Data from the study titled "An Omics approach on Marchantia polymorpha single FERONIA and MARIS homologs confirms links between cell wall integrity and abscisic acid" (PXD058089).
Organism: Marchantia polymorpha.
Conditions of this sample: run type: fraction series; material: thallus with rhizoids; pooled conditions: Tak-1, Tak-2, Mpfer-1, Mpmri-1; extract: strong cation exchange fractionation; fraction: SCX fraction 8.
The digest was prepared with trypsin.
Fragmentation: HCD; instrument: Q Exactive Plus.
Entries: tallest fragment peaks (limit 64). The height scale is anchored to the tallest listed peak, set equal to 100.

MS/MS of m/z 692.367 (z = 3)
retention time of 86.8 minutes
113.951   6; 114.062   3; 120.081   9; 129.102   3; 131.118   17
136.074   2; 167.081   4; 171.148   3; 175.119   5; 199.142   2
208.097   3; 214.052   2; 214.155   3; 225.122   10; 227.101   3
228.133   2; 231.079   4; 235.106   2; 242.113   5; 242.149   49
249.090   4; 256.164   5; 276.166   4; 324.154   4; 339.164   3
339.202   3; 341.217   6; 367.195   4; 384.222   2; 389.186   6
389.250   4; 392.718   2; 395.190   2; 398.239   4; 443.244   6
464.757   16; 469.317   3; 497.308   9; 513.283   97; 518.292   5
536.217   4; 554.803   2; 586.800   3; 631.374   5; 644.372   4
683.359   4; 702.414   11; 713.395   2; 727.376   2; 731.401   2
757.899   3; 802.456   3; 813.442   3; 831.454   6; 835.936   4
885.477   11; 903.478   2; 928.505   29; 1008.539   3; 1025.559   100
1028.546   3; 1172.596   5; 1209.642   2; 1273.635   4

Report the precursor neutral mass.
The neutral mass is 2074.079 Da, from (m/z − 1.00728) × 3.

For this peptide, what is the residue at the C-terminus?
R, that is, arginine.

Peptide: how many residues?
19 amino acid residues.

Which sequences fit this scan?
LQVGVFSATM(+15.99)PPEALEITR (99%)

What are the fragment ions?
175.119: y1
276.166: y2
389.250: y3
518.292: y4
631.374: y5
702.414: y6
831.454: y7
928.505: y8
464.757: y8(2+)
1025.559: y9
513.283: y9(2+)
1172.596: y10
586.800: y10(2+)
1273.635: y11
242.149: b2
341.217: b3
398.239: b4
497.308: b5
644.372: b6
731.401: b7
903.478: b9
813.442: y7-H2O
1008.539: y9-NH3
554.803: y10-CH4SO(2+)
1209.642: y11-CH4SO
225.122: b2-NH3
713.395: b7-H2O
885.477: b9-H2O
214.155: a2
227.101: int(PE)
228.133: int(QV)
231.079: int(TM(+15.99)-H2O)
235.106: int(FS)
249.090: int(TM(+15.99))
256.164: int(VGV)
324.154: int(PPE)
384.222: int(QVGV)
395.190: int(PPEA)
120.081: imm. F

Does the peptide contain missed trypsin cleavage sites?
No missed cleavages.